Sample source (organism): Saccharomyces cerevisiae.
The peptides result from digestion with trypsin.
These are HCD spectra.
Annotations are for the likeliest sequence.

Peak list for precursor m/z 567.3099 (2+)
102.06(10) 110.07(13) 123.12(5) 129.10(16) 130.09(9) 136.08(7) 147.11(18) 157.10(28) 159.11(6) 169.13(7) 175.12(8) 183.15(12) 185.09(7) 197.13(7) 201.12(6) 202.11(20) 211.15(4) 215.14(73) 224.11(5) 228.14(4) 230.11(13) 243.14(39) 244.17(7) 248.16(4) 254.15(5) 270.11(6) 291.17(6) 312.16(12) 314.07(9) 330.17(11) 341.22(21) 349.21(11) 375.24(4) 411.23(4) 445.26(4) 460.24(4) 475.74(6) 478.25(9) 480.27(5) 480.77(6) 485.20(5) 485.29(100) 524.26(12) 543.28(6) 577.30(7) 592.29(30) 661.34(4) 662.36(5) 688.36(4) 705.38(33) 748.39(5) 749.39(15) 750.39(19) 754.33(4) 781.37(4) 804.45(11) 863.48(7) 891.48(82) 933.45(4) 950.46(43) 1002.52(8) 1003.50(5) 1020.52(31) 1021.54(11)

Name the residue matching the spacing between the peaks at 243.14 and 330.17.
The peaks are 87.03 apart, matching serine (S) with residue mass 87.03.

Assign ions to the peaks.
y1	147.11
y2	248.16
y3	349.21
y4	478.25
y5	592.29
y6	705.38
y7	804.45
y8	891.48
y9	1020.52
b2	243.14
b3	330.17
y1-18	129.10
y1-17	130.09
y4-18	460.24
y6-17	688.36
y9-18	1002.52
y9-17	1003.50
b3-18	312.16
b4-18	411.23
a2	215.14
internal LN	228.14
imm E	102.06

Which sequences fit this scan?
IESVLNETTK [confident]